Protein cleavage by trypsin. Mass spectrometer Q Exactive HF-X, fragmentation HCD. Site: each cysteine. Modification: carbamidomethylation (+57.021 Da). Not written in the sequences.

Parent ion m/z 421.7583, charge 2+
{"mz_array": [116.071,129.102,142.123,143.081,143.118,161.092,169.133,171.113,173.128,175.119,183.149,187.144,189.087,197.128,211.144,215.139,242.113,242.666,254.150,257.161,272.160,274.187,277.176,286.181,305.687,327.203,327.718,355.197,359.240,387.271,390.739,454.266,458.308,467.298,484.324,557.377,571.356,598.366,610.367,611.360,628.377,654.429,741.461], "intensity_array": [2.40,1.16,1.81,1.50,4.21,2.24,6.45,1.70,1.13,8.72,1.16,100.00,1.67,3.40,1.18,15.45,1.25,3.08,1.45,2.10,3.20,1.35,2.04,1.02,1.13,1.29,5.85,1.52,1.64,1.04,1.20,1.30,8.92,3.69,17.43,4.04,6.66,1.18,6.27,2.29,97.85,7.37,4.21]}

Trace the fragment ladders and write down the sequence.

The uncharged mass of the precursor at m/z 421.7583 (2+) is 841.502 Da.

y fragments, read from the C-terminus, starting with one water and one proton (19.018):
y1 175.119: +156.101 = R
y2 274.187: +99.068 = V
y3 387.271: +113.084 = L/I
y4 484.324: +97.053 = P
y5 571.356: +87.032 = S
y6 628.377: +57.021 = G
y7 741.461: +113.084 = L/I
MH+ - last y ion: 101.05 = T

b-ion ladder, read starting at the N-terminus, from a single proton (1.007):
b2 215.139: +214.132 = possibly L/I + T
b3 272.160: +57.021 = G

The matching peptide is TLGSPIVR; 841.502 Da is its calculated mass. The steps do not tell L from I, so the letters chosen there are not shown by the ladders.

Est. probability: 0.99
Assignments: 143.118 [int. LG-28]; 171.113 [int. LG]; 175.119 [y1]; 183.149 [int. PI-28]; 187.144 [a2]; 197.128 [b2-18]; 211.144 [int. PI]; 215.139 [b2]; 242.113 [int. GSP]; 242.666 [y4^2]; 254.150 [b3-18]; 257.161 [y2-17]; 272.160 [b3]; 274.187 [y2]; 277.176 [y5-18^2]; 286.181 [y5^2]; 305.687 [y6-18^2]; 355.197 [int. LGSP]; 387.271 [y3]; 467.298 [y4-17]; 484.324 [y4]; 571.356 [y5]; 610.367 [y6-18]; 628.377 [y6]; 741.461 [y7]